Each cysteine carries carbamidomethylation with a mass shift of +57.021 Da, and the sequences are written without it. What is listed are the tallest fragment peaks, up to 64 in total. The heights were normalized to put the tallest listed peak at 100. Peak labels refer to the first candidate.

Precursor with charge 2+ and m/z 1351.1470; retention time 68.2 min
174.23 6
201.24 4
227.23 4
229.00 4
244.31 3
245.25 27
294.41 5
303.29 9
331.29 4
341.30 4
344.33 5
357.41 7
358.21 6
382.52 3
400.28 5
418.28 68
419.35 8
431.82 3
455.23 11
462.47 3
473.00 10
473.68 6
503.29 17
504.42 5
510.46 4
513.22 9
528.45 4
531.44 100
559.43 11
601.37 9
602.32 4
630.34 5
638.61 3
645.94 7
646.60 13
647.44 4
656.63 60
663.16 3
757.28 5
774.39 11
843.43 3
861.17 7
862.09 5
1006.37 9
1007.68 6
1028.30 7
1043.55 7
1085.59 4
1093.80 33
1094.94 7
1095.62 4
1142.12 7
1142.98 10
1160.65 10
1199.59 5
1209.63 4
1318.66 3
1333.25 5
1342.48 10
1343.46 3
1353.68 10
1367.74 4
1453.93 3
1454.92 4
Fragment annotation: 294.41 = y2+ +FK; 462.47 = y4+ +PA; 559.43 = y5+ +P; 656.63 = y6+ +P; 1093.80 = y10+; 1453.93 = y14+; 1028.30 = y20++; 638.61 = y6-H2O+; 1318.66 = b12-NH3+; 1342.48 = p-H2O++; 1094.94 = y10+ M+1
Best match: (+43.01)-MEDIDQSSLVSSSADSPPRPPPAFK
Certainty: 70%
Observed mass: 2700.279 Da

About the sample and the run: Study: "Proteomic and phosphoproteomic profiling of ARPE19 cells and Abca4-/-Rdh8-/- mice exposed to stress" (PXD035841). Species in the dataset: Homo sapiens and Mus musculus. Sample conditions: genotype: Abca4-/-Rdh8-/- double knockout; material: retina. Protease for the digest: trypsin. The measurements used Orbitrap Fusion Lumos as the mass spectrometer and HCD for fragmentation. Fragment tolerance: 0.5 m/z.